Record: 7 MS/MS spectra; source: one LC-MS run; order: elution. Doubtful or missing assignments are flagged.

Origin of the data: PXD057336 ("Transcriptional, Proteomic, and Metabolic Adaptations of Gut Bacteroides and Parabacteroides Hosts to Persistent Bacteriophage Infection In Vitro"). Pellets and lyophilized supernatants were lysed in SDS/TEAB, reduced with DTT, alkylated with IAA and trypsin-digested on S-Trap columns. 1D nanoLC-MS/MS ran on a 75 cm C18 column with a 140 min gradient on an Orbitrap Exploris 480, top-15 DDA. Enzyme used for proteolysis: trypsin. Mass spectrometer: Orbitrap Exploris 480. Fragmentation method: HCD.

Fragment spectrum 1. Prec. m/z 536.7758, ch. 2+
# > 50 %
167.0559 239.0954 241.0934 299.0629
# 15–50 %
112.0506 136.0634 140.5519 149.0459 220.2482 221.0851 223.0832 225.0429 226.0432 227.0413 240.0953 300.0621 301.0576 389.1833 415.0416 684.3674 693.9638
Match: no peptide assigned

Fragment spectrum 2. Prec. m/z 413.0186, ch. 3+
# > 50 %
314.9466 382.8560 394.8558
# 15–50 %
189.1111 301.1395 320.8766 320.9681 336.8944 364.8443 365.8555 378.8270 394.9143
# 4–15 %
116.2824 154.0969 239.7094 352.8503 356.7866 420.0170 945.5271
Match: not identified

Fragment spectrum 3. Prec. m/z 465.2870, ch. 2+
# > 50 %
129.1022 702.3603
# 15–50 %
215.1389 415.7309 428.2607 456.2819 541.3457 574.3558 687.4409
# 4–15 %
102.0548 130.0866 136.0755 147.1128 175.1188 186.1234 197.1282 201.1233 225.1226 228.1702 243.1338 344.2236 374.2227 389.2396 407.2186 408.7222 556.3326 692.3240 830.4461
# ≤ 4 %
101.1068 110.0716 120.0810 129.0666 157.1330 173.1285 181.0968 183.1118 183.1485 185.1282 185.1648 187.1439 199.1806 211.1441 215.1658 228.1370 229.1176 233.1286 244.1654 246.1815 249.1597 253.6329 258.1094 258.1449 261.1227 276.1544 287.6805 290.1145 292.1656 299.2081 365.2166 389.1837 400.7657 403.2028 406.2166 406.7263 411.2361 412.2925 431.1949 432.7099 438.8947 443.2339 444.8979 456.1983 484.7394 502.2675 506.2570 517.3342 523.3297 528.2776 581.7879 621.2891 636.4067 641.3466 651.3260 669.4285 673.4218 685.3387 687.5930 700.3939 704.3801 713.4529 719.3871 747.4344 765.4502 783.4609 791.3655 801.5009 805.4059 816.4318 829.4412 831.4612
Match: EIIGKLEK (high, 99%)
Assignments: 147.1128 is y1, 276.1544 is y2, 389.2396 is y3, 517.3342 is y4, 574.3558 is y5, 287.6805 is y5^2+, 687.4409 is y6, 344.2236 is y6^2+, 400.7657 is y7^2+, 243.1338 is b2, 783.4609 is b7, 129.1022 is y1-H2O, 130.0866 is y1-NH3, 258.1449 is y2-H2O, 669.4285 is y6-H2O, 225.1226 is b2-H2O, 636.4067 is b6-H2O, 765.4502 is b7-H2O, 102.0548 is a1, 215.1389 is a2, 456.2819 is precursor-H2O^2+, 299.2081 is int. IGK, 412.2925 is int. IIGK, 101.1068 is imm K
Probably co-isolated: M(+15.99)PALYIADGHHR, charge 3, m/z 466.23; its peaks: 175.1188 is y1, 506.2570 is y4, 621.2891 is y5, 692.3240 is y6, 805.4059 is y7

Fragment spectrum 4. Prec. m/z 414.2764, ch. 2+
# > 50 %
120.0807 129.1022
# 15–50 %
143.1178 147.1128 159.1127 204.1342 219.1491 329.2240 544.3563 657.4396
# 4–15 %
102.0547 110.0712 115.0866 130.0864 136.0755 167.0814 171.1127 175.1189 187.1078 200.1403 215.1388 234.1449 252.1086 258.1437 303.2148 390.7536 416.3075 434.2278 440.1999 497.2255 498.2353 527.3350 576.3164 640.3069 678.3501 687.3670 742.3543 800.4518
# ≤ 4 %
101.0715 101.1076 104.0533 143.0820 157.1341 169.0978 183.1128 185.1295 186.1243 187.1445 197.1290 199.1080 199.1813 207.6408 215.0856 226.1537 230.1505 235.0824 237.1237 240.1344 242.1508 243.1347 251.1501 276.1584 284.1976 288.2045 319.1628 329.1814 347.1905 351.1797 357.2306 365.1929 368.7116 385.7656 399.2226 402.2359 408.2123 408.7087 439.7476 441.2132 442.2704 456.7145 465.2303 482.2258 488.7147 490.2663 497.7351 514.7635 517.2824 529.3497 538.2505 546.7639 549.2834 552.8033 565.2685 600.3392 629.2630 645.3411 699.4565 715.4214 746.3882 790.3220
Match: GLIQLRK (low, 55%)
Assignments: 147.1128 is y1, 303.2148 is y2, 544.3563 is y4, 657.4396 is y5, 329.2240 is y5^2+, 385.7656 is y6^2+, 171.1127 is b2, 284.1976 is b3, 129.1022 is y1-H2O, 130.0864 is y1-NH3, 527.3350 is y4-NH3, 143.1178 is a2, 101.0715 is imm Q, 101.1076 is imm K

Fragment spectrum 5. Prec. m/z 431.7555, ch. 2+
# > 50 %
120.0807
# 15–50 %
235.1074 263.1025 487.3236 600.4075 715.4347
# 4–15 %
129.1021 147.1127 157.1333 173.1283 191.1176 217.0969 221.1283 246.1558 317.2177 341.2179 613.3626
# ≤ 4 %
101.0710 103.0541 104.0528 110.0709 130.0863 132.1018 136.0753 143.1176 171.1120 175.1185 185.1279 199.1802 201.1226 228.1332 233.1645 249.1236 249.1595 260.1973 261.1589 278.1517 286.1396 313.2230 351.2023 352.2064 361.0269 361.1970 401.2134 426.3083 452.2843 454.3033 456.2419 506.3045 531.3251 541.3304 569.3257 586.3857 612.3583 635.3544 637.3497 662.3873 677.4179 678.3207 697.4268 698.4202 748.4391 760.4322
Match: FDLGLGIK (medium, 65%) / FDLGLGLK (very low, 20%)
The I/L forms fit the peaks equally well.
Assignments (best match): 147.1127 is y1, 260.1973 is y2, 317.2177 is y3, 487.3236 is y5, 600.4075 is y6, 715.4347 is y7, 263.1025 is b2, 129.1021 is y1-H2O, 130.0863 is y1-NH3, 697.4268 is y7-H2O, 235.1074 is a2, 143.1176 is int. LG-CO, 171.1120 is int. LG, 228.1332 is int. GLG, 286.1396 is int. DLG, 341.2179 is int. LGLG, 120.0807 is imm F

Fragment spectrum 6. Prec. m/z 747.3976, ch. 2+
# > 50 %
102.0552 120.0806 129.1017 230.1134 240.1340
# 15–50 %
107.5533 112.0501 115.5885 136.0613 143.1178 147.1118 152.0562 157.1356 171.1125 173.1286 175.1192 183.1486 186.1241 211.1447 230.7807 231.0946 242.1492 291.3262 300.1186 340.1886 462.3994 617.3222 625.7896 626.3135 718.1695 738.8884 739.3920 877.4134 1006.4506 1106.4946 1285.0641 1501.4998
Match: not identified

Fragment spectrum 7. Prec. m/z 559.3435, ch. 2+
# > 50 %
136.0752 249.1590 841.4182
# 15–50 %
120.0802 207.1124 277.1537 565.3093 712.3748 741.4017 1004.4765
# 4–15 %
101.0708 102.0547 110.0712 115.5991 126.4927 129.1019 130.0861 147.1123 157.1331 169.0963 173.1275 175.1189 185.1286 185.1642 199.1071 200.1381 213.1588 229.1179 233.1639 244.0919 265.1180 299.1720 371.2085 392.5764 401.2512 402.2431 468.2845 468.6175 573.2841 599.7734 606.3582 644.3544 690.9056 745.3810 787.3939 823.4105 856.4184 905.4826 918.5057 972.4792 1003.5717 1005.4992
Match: unidentified